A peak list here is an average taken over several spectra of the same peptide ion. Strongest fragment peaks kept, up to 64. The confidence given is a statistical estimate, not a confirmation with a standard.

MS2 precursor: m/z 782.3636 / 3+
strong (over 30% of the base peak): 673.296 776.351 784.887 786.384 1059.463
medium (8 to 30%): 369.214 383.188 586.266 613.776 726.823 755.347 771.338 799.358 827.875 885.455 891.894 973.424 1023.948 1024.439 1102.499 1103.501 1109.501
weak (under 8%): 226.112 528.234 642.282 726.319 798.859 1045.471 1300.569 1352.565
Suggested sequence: QVATYGESHGGGVGC(+57.02)VISGC(+57.02)PPR
ID confidence: 99%
Chemical formula: C97H153N31O33S2
Matched intensity: 85%
Bond coverage: 13 of 22
Interpreted peaks: y6+ at 673.30, y7+ at 786.38, precursor-H2O+++ at 776.35, y21++ at 1059.46, y5+ at 586.27, b9+ at 973.42, y18++ at 891.89, y20++ 13C at 1024.44, y8+ at 885.46, y20++ at 1023.95, y10+ 13C at 1103.50, b16-H2O++ at 771.34, y10+ at 1102.50, y15++ at 755.35, y16++ 13C at 799.36, y3+ at 369.21, b4-NH3+ at 383.19, b13-NH3++ at 613.78, b17-H2O++ at 827.88, y16++ at 798.86, b14-NH3++ at 642.28, y9+ at 1045.47, b14+ at 1300.57

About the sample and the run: This sample is of Zea mays origin. Note that fragmentation was by CID.